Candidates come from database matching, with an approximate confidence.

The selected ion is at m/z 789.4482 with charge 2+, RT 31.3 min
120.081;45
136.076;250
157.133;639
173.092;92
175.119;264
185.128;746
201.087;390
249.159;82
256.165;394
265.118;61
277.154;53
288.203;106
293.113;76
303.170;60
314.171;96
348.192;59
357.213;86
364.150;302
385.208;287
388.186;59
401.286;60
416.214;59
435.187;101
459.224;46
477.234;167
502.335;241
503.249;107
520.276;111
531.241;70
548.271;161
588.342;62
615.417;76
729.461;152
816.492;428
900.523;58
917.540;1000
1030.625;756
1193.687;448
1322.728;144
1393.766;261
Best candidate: AIAEYLTSNITLLR (99%)
PTMs: none
Molecular formula: C71H120N18O22
Matched intensity: 93%
Residues whose order the peaks leave open: A1-I2
Peak annotations:
917.540 y8
1030.625 y9
185.128 b2
157.133 a2
1193.687 y10
816.492 y7
256.165 b3
201.087 int(AE)
364.150 int(AEY)
385.208 b4
175.119 y1
1393.766 y12
136.076 imm(Y)
502.335 y4
477.234 int(IAEY)
548.271 b5
729.461 y6
1322.728 y11
520.276 a5
288.203 y2
314.171 int(IAE)
173.092 int(AE-CO)
357.213 a4
249.159 int(YL-CO)
293.113 int(EY)
615.417 y5
588.342 y10-H2O^2
265.118 int(EY-CO)
401.286 y3
416.214 int(LTSN)
277.154 int(YL)

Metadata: Metaproteomic analysis of biological traces recovered from historical garments to identify proteins from humans, microbes and other organisms. Thirteen textile samples were analysed. Protein digestion was performed with trypsin. What were the spectra measured on? Orbitrap Astral.